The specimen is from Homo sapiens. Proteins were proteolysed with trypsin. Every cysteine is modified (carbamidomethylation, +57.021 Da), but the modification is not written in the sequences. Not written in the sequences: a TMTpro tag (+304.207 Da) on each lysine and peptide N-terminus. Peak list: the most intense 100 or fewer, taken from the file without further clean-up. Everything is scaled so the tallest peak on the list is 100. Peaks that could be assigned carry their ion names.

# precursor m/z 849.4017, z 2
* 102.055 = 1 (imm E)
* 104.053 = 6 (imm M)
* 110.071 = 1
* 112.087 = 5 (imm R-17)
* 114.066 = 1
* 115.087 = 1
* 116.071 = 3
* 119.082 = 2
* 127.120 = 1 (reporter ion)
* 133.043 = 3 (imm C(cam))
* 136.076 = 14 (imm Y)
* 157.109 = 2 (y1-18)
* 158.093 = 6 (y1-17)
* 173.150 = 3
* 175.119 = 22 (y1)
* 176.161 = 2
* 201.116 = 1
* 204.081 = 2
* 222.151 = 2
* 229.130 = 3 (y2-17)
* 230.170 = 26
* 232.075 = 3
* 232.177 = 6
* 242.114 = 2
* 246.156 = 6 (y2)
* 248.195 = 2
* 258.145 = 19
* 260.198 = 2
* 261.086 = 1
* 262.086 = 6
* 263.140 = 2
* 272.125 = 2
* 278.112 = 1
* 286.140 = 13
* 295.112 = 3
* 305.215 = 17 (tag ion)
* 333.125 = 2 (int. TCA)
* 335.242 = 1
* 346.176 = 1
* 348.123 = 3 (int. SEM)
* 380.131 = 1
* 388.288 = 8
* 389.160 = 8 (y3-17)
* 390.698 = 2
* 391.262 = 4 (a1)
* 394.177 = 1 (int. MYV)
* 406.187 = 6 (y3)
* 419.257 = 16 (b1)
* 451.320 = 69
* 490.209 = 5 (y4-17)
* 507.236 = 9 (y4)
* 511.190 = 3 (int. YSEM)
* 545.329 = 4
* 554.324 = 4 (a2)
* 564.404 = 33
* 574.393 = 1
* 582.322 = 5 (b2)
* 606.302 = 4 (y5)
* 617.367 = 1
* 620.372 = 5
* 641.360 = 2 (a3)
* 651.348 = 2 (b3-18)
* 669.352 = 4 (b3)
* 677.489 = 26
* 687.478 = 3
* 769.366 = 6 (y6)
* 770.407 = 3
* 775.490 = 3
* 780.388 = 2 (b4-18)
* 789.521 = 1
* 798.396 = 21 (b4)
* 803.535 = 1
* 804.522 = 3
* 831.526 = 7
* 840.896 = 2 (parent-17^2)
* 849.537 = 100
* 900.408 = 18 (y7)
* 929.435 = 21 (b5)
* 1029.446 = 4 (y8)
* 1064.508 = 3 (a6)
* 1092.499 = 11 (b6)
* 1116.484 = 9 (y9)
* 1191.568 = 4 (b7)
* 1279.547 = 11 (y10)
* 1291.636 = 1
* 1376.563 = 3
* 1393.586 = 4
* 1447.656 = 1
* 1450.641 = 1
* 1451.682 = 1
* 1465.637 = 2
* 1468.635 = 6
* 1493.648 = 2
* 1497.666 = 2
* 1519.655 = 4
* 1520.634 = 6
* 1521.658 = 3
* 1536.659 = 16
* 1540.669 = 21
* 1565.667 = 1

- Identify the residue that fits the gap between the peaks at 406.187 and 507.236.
  Between the peaks lies a gap of 101.049, matching threonine (T), for which the residue mass is 101.048.

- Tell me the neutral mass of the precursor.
  From (m/z − 1.00728) × 2 we get 1696.789 Da.

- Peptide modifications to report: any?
  Negative.

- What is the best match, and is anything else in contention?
  NYSEMYVTCAR
ID confidence: 99%

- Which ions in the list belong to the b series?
  b1, b2, b3, b4, b5, b6 and b7.